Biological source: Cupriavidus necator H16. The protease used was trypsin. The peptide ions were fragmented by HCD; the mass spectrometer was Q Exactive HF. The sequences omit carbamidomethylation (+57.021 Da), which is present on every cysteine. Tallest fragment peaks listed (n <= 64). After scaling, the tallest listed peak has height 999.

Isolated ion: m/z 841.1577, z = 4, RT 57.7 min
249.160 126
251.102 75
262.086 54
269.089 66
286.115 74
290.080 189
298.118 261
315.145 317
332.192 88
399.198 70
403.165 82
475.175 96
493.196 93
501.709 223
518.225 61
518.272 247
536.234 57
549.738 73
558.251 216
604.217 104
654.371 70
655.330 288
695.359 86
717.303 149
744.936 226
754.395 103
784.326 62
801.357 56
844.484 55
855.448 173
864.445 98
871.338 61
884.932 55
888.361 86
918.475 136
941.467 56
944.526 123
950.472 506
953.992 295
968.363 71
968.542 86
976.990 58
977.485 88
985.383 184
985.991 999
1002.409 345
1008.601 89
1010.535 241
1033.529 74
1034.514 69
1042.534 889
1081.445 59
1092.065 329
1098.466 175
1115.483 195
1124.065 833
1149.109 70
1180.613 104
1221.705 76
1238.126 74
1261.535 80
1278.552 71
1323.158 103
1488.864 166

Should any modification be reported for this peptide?
Yes. Modification(s): oxidation on M15.

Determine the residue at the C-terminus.
K, that is, lysine.

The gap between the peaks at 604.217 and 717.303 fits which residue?
Gap 113.086: leucine or isoleucine (L/I), residue mass 113.084.

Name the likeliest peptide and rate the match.
WQCELGNNLYIAGDM(ox)LRDEVLTVHWQGK (confidence 99%)

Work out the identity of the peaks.
262.086 -> int(CE-CO); 286.115 -> int(GNN); 290.080 -> int(CE); 298.118 -> b2-NH3; 315.145 -> b2; 332.192 -> y3; 399.198 -> int(LGNN); 403.165 -> int(CEL); 475.175 -> b3; 518.272 -> y4; 604.217 -> b4; 655.330 -> y5; 695.359 -> y18+++; 717.303 -> b5; 754.395 -> y6; 855.448 -> y7; 864.445 -> y14++; 871.338 -> b7-NH3; 888.361 -> b7; 918.475 -> y16-CH4SO++; 941.467 -> y16-H2O++; 950.472 -> y16++; 953.992 -> y17-CH4SO++; 976.990 -> y17-H2O++; 977.485 -> y17-NH3++; 985.383 -> b8-NH3; 985.991 -> y17++; 1002.409 -> b8; 1010.535 -> y18-CH4SO++; 1033.529 -> y18-H2O++; 1042.534 -> y18++; 1092.065 -> y19-CH4SO++; 1098.466 -> b9-NH3; 1115.483 -> b9; 1124.065 -> y19++; 1180.613 -> y20++; 1261.535 -> b10-NH3; 1278.552 -> b10; 1323.158 -> y23++